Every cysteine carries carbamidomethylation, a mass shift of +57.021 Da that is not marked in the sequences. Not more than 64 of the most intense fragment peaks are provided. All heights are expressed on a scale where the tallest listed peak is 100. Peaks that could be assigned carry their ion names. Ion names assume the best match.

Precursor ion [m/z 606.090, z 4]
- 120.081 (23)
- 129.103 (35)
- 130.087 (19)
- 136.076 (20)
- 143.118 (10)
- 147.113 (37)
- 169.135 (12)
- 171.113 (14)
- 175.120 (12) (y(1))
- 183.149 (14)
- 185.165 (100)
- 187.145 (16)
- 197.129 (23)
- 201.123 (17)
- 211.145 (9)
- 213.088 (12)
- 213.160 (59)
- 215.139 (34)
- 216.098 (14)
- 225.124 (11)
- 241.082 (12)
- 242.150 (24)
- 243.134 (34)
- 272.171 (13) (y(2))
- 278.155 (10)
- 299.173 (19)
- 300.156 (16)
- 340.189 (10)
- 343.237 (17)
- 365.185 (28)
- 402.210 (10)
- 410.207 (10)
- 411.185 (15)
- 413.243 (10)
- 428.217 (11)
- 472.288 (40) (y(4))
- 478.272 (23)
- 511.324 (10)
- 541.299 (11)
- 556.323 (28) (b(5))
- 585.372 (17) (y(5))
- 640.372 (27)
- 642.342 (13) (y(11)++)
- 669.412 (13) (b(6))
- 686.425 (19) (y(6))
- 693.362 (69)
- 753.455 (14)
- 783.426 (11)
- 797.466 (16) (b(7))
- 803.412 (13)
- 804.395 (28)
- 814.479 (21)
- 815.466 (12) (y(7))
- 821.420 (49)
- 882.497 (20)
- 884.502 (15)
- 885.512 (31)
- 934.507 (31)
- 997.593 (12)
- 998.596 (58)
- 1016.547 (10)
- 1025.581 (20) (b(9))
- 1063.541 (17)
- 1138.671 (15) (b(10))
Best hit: RTLQGLQLDLPLEEETLSLPR (prob. 99%)
Modifications: none | Elemental formula: C106H181N29O35 | From protein: Laminin subunit beta-3 (LAMB3, Q13751) | Organism: Homo sapiens | Neutral mass: 2420.331 Da

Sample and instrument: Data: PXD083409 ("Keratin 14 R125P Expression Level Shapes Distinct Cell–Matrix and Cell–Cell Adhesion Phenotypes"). Taxon: Homo sapiens. Cells grown 72 h, crosslinked with DTBP, lysed in RIPA, cell bodies washed off, adhesion complexes scraped, acetone-precipitated, in-gel trypsin digested; nanoLC-MS/MS (UltiMate 3000, Q Exactive HF, 60 min gradient), Mascot/Scaffold spectral counting. Experimental condition: material: integrin adhesion complexes from keratinocytes; time: 72 h culture; extract: DTBP-crosslinked integrin adhesion complex isolation, in-gel trypsin digestion. Protease: trypsin. For these measurements the instrument was Q Exactive HF.